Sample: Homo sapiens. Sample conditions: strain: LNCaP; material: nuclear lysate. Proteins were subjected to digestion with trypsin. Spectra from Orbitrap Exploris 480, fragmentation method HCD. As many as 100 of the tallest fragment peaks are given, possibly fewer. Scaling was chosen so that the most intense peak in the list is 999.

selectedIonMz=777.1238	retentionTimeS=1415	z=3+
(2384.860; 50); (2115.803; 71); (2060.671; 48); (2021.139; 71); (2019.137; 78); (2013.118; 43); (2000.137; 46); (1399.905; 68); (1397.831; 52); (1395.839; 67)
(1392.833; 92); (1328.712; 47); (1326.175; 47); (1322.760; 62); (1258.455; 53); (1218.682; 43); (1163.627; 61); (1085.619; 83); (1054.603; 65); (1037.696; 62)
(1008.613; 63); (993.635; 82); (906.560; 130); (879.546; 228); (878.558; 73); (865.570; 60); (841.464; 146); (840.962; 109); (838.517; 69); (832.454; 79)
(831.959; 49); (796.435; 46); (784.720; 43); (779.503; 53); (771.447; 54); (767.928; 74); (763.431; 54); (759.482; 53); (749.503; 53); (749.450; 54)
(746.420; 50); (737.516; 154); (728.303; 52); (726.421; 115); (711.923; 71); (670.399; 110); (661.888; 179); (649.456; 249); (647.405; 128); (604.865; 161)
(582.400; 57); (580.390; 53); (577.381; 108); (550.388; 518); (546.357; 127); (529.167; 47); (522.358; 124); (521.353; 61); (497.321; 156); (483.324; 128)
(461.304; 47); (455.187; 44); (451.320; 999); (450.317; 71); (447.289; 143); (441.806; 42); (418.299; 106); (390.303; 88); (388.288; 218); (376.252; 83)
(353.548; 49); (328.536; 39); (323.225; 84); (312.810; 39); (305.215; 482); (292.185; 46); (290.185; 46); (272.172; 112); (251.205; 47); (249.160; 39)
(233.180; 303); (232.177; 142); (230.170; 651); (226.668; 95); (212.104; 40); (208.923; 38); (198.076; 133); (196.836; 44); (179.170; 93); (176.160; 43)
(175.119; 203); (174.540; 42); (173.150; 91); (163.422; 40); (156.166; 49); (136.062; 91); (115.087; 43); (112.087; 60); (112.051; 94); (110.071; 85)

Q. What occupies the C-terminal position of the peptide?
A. Lysine, written K.

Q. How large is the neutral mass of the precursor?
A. 2328.350 Da; that is (m/z − 1.00728) times 3.

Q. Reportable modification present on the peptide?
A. Yes. Mods: a TMTpro tag on the N-terminus, a TMTpro tag on K1 and a TMTpro tag on K12.

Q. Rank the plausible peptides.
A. (tmtpro)-K(tmtpro)QQTNNQTEVVK(tmtpro) 0.99

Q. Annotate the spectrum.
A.
| m/z | ion |
|---|---|
| 305.215 | whole tag |
| 451.320 | y1+ |
| 497.321 | b3++ |
| 550.388 | y2+ |
| 604.865 | b5++ |
| 649.456 | y3+ |
| 661.888 | b6++ |
| 737.516 | b1+ |
| 767.928 | b8-NH3++ |
| 771.447 | precursor-NH3+++ |
| 831.959 | b9-H2O++ |
| 832.454 | b9-NH3++ |
| 840.962 | b9++ |
| 841.464 | b9++ isotope |
| 865.570 | b2+ |
| 879.546 | y5+ |
| 993.635 | b3+ |
| 1322.760 | b6+ |

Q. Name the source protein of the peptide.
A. DBIRD complex subunit ZNF326 (ZNF326, Q5BKZ1), residues 372 to 383.

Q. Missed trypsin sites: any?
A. The missed-cleavage count is 1, with no cut after K1.